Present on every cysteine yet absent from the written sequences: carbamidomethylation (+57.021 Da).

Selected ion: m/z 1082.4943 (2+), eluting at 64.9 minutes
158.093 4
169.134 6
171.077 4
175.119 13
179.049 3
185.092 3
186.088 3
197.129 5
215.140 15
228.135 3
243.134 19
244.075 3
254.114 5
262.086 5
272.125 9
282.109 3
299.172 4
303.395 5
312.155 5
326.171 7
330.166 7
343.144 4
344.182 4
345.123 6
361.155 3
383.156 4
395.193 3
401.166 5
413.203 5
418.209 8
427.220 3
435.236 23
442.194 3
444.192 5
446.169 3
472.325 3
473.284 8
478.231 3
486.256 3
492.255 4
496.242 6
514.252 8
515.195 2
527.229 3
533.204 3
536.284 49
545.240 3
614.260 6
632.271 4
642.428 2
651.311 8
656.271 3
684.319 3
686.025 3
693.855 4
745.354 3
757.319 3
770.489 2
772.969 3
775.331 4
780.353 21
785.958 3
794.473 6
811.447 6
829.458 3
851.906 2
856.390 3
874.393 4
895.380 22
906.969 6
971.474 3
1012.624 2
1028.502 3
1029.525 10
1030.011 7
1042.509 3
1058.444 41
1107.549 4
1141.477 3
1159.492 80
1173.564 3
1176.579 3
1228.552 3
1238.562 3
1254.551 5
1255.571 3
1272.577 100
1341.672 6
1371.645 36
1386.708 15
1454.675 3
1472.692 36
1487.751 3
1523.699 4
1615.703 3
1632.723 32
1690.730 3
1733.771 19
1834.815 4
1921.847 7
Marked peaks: 175.119: y1; 435.236: y3; 536.284: y4; 651.311: y5; 780.353: y6; 895.380: y7; 1058.444: y8; 1159.492: y9; 1272.577: y10; 1371.645: y11; 1472.692: y12; 1632.723: y13; 1733.771: y14; 1834.815: y15; 1921.847: y16; 243.134: b2; 330.166: b3; 158.093: y1-17; 418.209: y3-17; 1141.477: y9-18; 1454.675: y12-18; 1615.703: y13-17; 312.155: b3-18; 413.203: b4-18; 514.252: b5-18; 775.331: b7-18; 874.393: b8-18; 215.140: a2; 244.075: internal TC-18; 262.086: internal TC; 343.144: internal CTV-18; 361.155: internal CTV
Interpretation: LESTTCTVLTYDEDTPYR [almost certain]
Precursor error: +2.9 ppm | Backbone bonds with an ion: 15 of 17 | Protein match: Recombination protein F (MMJJ_08870, A0A2L1CA95) | Location: 277-294 | Protein's organism: Methanococcus maripaludis | Residues whose order the peaks leave open: L1-E2, P16-Y17

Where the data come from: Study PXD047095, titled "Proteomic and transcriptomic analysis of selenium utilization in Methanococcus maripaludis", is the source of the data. Species sampled: Methanococcus maripaludis. Conditions of this sample: strain: JJ (DSM 2067); genome: CP026606; material: cells; medium: McSe medium. Digest: trypsin. Fragmentation: HCD; instrument: Q Exactive.